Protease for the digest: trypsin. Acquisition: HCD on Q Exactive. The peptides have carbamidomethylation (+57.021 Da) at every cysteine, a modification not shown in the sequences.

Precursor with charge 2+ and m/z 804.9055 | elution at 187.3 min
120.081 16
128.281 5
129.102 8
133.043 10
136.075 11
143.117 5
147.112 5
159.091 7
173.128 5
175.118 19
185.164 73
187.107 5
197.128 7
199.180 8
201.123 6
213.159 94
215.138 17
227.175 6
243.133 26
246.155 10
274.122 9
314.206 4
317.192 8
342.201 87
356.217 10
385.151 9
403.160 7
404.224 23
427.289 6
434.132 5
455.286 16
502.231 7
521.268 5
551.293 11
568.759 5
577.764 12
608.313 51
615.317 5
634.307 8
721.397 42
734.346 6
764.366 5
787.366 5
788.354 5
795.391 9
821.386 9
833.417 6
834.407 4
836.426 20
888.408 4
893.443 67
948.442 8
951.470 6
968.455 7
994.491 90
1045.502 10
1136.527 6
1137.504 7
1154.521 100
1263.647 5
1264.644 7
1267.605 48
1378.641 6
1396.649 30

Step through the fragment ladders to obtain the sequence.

Precursor m/z 804.9055 at 2+ works out to 1607.796 Da neutral mass.

y series, C-terminal end first, starting from the mass of water plus a proton (19.018):
y1 175.118: +156.100 = R
y2 246.155: +71.037 = A
y3 317.192: +71.037 = A
y4 404.224: +87.032 = S
y5 551.293: +147.069 = F
y6 608.313: +57.020 = G
y7 721.397: +113.084 = L/I
y8 836.426: +115.029 = D
y9 893.443: +57.017 = G
y10 994.491: +101.048 = T
y11 1154.521: +160.030 = C(+57.02)
y12 1267.605: +113.084 = L/I
y13 1396.649: +129.044 = E
End of the y ladder to MH+: 212.15 = possibly L/I + V

With a proton (1.007) as the starting point, the b ladder from the N-terminus reads:
b2 213.159: +212.152 = possibly L/I + V
b3 342.201: +129.042 = E
b4 455.286: +113.085 = L/I
b5 615.317: +160.031 = C(+57.02)
b ion 888.408: +273.091 = an unresolved gap

Putting the steps together: <gap 212.152>ELCTGDLGFSAAR. This is not a full sequence. L is written for L/I.

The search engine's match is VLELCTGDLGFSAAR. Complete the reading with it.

The gap of 212.152 is VL, calculated 212.152.
Total: 1607.798 Da calculated, 1607.796 Da from the precursor.

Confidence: very strong
Peak annotations: 120.08 -> immonium F; 133.04 -> immonium C(cam); 175.12 -> y1; 185.16 -> a2; 213.16 -> b2; 215.14 -> internal LE-CO; 243.13 -> internal LE; 246.16 -> y2; 274.12 -> internal LC; 314.21 -> a3; 317.19 -> y3; 342.20 -> b3; 356.22 -> internal LEL; 385.15 -> internal ELC-H2O; 403.16 -> internal ELC; 404.22 -> y4; 427.29 -> a4; 434.13 -> internal CTGD; 455.29 -> b4; 551.29 -> y5; 568.76 -> y11-H2O++; 577.76 -> y11++; 608.31 -> y6; 615.32 -> b5; 634.31 -> y12++; 721.40 -> y7; 836.43 -> y8; 888.41 -> b8; 893.44 -> y9; 994.49 -> y10; 1137.50 -> y11-NH3; 1154.52 -> y11; 1267.61 -> y12; 1378.64 -> y13-H2O; 1396.65 -> y13